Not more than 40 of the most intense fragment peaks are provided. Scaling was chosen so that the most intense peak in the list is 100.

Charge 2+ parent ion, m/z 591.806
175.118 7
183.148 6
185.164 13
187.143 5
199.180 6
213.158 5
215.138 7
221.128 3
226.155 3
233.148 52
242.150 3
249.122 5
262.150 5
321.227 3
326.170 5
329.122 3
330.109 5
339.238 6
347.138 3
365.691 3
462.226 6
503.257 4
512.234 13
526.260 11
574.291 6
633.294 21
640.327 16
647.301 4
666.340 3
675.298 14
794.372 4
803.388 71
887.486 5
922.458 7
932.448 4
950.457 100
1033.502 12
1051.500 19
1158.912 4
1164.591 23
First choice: KPLDGEYFTL
Assignment confidence: 0.99
Modified residues: none; Theoretical neutral mass: 1181.5968 Da; Cleavages seen: 6 of 9; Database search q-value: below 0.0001; Cleavage: one end was not made by the enzyme; Order taken from the database: K1-P2, D4-E6
Peak assignments: 950.457 = b8+; 803.388 = b7+; 233.148 = y2+; 1051.500 = b9+; 640.327 = b6+; 675.298 = int. PLDGEY; 512.234 = int. PLDGE; 1033.502 = b9-H2O+; 526.260 = b9++; 215.138 = y2-H2O+; 922.458 = a8+; 339.238 = b3+; 249.122 = int. FT; 326.170 = int. PLD; 932.448 = b8-H2O+; 321.227 = b3-H2O+; 221.128 = int. FT-CO; 226.155 = b2+

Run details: The sample under study is from Homo sapiens. Sample details: strain: HCT116; material: cells; treatment: doxorubicin and biotin; dose: doxorubicin 1 µM; biotin 50 µM; time: 24 h; medium: McCoy's 5A with dialyzed FBS; extract: streptavidin enrichment of biotinylated proteins. Proteins were cut into peptides with trypsin. These spectra were measured on Q Exactive. Note that fragments of known charge are reported as if singly charged.